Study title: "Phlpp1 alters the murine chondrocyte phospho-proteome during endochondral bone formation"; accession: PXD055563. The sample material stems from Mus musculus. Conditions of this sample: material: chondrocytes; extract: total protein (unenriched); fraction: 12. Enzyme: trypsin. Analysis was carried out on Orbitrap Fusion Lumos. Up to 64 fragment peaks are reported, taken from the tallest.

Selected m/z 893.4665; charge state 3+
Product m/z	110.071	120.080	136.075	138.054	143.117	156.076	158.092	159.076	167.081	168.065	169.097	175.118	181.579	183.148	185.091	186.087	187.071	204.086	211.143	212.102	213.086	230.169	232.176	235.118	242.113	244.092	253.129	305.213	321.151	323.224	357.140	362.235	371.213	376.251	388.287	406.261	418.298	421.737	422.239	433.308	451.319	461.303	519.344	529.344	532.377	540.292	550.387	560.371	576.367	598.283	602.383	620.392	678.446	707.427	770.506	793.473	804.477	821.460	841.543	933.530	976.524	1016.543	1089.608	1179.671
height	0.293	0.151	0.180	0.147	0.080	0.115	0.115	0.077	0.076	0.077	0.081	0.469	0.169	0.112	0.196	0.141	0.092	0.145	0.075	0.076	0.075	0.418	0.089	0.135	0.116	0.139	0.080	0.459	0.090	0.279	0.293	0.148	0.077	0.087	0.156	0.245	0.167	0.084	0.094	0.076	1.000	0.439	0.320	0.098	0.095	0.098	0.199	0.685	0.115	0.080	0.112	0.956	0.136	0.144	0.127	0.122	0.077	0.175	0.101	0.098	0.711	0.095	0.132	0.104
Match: (tmtpro)-TLTPSGDLQETFSGM(ox)DQVK(tmtpro) 0.99
Modifications: a TMTpro tag on the N-terminus, oxidation on M15 and a TMTpro tag on K19 | Elemental formula: C103[13C]14H190N24[15N]4O40S | Theoretical neutral mass: 2677.3766 Da | Precursor mass error: +0.4 ppm | Matched intensity: 43% | Cleavages seen: 10 of 18 | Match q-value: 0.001 | Source protein: Presequence protease, mitochondrial (Pitrm1, Q8K411) | Location: 729-747 | Stretches of unproven order: P4-S5, G6-D7, Q9-M15
Annotated peaks: y1 +K(tmtpro) = 451.319, y2 +V = 550.387, y3 +Q = 678.446, y4 +D = 793.473, b1 +(tmtpro)-T = 406.261, b2 +L = 519.344, b3 +T = 620.392, b5 +PS = 804.477, b7 +GD = 976.524, b8 +L = 1089.608, y1-18 = 433.308, y2-18 = 532.377, y6-64 = 933.530, b3-18 = 602.383, PSG internal = 242.113, PSGD internal = 357.140, PSGDLQ internal = 598.283, F immonium = 120.080, whole tag = 305.213